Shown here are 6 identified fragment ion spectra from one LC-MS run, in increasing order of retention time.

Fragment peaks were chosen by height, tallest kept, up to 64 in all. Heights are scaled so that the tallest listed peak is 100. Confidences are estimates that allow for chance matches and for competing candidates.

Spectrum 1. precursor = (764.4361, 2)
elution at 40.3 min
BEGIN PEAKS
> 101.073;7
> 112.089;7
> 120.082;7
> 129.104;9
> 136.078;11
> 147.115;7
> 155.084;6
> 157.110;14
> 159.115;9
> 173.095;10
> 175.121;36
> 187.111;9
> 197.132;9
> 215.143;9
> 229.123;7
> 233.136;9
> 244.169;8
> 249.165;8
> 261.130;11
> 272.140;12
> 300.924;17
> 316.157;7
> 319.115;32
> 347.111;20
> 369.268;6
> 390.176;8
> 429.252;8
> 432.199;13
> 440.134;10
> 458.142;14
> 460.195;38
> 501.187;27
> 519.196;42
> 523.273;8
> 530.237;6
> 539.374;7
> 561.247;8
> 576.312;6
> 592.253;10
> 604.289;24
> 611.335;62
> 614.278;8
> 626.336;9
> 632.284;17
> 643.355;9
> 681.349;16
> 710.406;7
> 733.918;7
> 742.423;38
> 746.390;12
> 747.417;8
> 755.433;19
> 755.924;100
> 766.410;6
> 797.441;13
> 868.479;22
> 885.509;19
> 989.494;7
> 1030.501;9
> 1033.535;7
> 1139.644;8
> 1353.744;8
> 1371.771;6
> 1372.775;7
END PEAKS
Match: RVIGIGMGTPGTVNR
Match confidence: 90%
Peak labels: 175.121 is y1 | 643.355 is y6 | 989.494 is y10 | 1371.771 is y14 | 369.268 is b3 | 539.374 is b5 | 885.509 is b9 | 1353.744 is b14 | 157.110 is y1-H2O | 272.140 is y2-NH3 | 626.336 is y6-NH3 | 710.406 is b7-NH3 | 868.479 is b9-NH3 | 755.433 is parent-H2O^2 | 755.924 is parent-NH3^2 | 112.089 is Imm-R-NH3 | 1372.775 is y14 isotope

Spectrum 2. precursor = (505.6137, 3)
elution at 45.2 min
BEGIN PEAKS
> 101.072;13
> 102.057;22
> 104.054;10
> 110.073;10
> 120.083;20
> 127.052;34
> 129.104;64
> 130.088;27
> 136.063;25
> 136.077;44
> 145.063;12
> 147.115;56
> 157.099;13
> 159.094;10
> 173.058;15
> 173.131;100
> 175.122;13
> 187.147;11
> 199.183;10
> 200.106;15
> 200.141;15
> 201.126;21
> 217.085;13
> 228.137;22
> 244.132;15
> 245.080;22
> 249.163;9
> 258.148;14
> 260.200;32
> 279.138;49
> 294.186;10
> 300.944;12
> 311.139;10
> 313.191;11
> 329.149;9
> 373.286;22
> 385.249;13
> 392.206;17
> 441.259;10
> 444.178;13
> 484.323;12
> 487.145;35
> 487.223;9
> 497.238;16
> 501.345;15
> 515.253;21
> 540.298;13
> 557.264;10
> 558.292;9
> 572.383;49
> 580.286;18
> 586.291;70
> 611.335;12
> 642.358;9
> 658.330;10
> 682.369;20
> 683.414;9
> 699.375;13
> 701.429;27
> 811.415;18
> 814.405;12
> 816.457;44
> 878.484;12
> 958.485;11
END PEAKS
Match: GDDKVALDEAQILK
Match confidence: 99%
Peak labels: 147.115 is y1 | 260.200 is y2 | 373.286 is y3 | 187.147 is y3^2 | 501.345 is y4 | 572.383 is y5 | 701.429 is y6 | 816.457 is y7 | 173.058 is b2 | 515.253 is b5 | 586.291 is b6 | 699.375 is b7 | 814.405 is b8 | 129.104 is y1-H2O | 130.088 is y1-NH3 | 484.323 is y4-NH3 | 683.414 is y6-H2O | 497.238 is b5-H2O | 145.063 is a2 | 311.139 is int EAQ-H2O | 313.191 is int AQI | 329.149 is int EAQ | 444.178 is int DEAQ | 101.072 is Imm-Q | 102.057 is Imm-E
Apparently also in the isolation window: SIGVSNFEAAHLDR (3+), giving 175.122 is y1 | 201.126 is b2 | 258.148 is b3 | 540.298 is y4 | 558.292 is b6 | 611.335 is y5 | 682.369 is y6 | 811.415 is y7 | 958.485 is y8

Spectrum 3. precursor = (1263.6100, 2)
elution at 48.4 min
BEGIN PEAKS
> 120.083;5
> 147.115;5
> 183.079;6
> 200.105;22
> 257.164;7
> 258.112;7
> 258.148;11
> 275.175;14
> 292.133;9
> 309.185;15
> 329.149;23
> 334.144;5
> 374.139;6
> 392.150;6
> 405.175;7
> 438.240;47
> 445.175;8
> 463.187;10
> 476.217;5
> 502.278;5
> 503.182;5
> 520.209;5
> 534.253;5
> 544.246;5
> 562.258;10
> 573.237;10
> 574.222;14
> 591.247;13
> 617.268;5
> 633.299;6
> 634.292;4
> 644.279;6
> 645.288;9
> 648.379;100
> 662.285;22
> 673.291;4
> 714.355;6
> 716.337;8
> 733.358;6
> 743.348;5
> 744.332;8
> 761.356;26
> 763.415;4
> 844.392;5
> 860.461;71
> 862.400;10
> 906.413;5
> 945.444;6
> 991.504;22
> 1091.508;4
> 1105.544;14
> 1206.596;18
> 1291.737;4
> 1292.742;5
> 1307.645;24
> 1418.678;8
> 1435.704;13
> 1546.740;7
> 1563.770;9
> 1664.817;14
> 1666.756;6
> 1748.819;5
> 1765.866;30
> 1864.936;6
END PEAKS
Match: AQEFDAVTTQQTTNMPDPIYQK
Match confidence: 99%
Peak labels: 147.115 is y1 | 275.175 is y2 | 438.240 is y3 | 648.379 is y5 | 763.415 is y6 | 860.461 is y7 | 991.504 is y8 | 1105.544 is y9 | 1206.596 is y10 | 1307.645 is y11 | 1435.704 is y12 | 1563.770 is y13 | 1664.817 is y14 | 1765.866 is y15 | 1864.936 is y16 | 200.105 is b2 | 329.149 is b3 | 476.217 is b4 | 591.247 is b5 | 662.285 is b6 | 761.356 is b7 | 862.400 is b8 | 1091.508 is b10 | 1666.756 is b15 | 257.164 is y2-H2O | 258.148 is y2-NH3 | 1418.678 is y12-NH3 | 1546.740 is y13-NH3 | 183.079 is b2-NH3 | 573.237 is b5-H2O | 574.222 is b5-NH3 | 644.279 is b6-H2O | 743.348 is b7-H2O | 744.332 is b7-NH3 | 844.392 is b8-H2O | 945.444 is b9-H2O | 634.292 is a6 | 733.358 is a7 | 258.112 is int QE | 292.133 is int YQ | 334.144 is int FDA | 374.139 is int EFD-H2O | 392.150 is int EFD | 463.187 is int EFDA | 520.209 is int QEFD | 714.355 is int PDPIYQ | 120.083 is Imm-F

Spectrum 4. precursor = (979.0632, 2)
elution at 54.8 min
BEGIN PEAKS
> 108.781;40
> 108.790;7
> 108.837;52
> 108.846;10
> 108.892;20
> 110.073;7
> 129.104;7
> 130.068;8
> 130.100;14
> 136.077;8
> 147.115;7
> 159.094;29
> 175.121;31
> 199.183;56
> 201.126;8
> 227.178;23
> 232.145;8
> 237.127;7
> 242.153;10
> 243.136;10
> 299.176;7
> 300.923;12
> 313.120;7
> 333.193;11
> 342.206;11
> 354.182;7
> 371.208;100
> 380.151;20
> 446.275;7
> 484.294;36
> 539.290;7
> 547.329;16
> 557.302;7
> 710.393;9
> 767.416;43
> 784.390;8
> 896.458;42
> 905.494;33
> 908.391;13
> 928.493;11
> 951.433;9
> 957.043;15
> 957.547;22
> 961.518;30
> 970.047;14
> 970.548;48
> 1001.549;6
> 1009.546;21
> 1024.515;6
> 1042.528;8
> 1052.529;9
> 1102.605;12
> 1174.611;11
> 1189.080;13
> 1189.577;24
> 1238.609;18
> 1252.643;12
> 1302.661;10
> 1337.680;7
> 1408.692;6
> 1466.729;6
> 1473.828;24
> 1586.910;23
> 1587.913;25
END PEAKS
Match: RVDIPSFSVTPGQVISVR
Match confidence: 90%
Peak labels: 175.121 is y1 | 1473.828 is y14 | 1586.910 is y15 | 371.208 is b3 | 484.294 is b4 | 1001.549 is b9 | 1102.605 is b10 | 354.182 is b3-NH3 | 970.047 is parent-H2O^2 | 970.548 is parent-NH3^2 | 1587.913 is y15 isotope

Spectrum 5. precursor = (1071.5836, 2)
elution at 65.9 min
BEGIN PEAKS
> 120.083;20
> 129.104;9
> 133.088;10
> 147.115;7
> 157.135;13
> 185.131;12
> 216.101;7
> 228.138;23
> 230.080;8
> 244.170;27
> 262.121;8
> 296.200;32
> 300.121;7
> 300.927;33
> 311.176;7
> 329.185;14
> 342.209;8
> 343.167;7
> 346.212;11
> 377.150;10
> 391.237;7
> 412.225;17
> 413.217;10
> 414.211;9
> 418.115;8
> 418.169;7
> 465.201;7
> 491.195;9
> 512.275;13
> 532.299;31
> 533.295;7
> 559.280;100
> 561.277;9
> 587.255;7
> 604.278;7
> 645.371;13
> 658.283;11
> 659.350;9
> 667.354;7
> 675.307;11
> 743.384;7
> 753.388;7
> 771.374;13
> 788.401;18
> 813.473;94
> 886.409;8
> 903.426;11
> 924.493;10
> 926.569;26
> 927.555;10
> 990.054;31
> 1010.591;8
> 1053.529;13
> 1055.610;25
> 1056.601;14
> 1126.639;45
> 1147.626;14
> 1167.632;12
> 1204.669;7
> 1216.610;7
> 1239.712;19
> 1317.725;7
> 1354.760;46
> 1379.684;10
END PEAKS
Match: AIFNDNIDLAELPALWQAK
Match confidence: 99%
Peak labels: 147.115 is y1 | 346.212 is y3 | 532.299 is y4 | 645.371 is y5 | 813.473 is y7 | 926.569 is y8 | 1055.610 is y9 | 1126.639 is y10 | 1239.712 is y11 | 1354.760 is y12 | 185.131 is b2 | 561.277 is b5 | 675.307 is b6 | 788.401 is b7 | 903.426 is b8 | 1216.610 is b11 | 129.104 is y1-H2O | 329.185 is y3-NH3 | 658.283 is b6-NH3 | 771.374 is b7-NH3 | 886.409 is b8-NH3 | 157.135 is a2 | 342.209 is int IDL | 343.167 is int DNI | 377.150 is int FND | 491.195 is int FNDN | 120.083 is Imm-F

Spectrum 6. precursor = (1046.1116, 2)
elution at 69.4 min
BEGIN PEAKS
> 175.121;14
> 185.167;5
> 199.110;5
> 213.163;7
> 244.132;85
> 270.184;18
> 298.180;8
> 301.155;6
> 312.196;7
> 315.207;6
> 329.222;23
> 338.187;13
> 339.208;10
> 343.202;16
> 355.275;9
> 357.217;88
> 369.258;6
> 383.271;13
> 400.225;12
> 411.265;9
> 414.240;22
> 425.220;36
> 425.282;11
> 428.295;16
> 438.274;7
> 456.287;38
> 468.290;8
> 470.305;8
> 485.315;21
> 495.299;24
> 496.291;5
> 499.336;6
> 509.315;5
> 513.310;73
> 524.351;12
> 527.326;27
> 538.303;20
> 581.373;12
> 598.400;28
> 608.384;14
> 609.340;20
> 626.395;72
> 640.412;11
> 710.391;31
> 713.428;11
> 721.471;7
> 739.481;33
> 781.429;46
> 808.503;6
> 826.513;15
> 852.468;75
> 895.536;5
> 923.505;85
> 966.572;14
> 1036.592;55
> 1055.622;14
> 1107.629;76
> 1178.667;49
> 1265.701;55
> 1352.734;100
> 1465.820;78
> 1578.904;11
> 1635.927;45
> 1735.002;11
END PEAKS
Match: SGVIVGILSSAALAAATALSYR
Match confidence: 99%
Peak labels: 175.121 is y1 | 338.187 is y2 | 425.220 is y3 | 538.303 is y4 | 609.340 is y5 | 710.391 is y6 | 781.429 is y7 | 852.468 is y8 | 923.505 is y9 | 1036.592 is y10 | 1107.629 is y11 | 1178.667 is y12 | 1265.701 is y13 | 1352.734 is y14 | 1465.820 is y15 | 1578.904 is y16 | 1635.927 is y17 | 1735.002 is y18 | 244.132 is b3 | 357.217 is b4 | 456.287 is b5 | 513.310 is b6 | 626.395 is b7 | 739.481 is b8 | 826.513 is b9 | 1055.622 is b12 | 339.208 is b4-H2O | 438.274 is b5-H2O | 495.299 is b6-H2O | 608.384 is b7-H2O | 721.471 is b8-H2O | 808.503 is b9-H2O | 895.536 is b10-H2O | 966.572 is b11-H2O | 329.222 is a4 | 428.295 is a5 | 485.315 is a6 | 598.400 is a7 | 185.167 is int VI-CO | 213.163 is int VI | 270.184 is int GVI | 343.202 is int SAAL | 383.271 is int IVGI

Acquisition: For digestion, trypsin was used. Mass spectrometer: Q Exactive HF-X. Fragmentation method: HCD.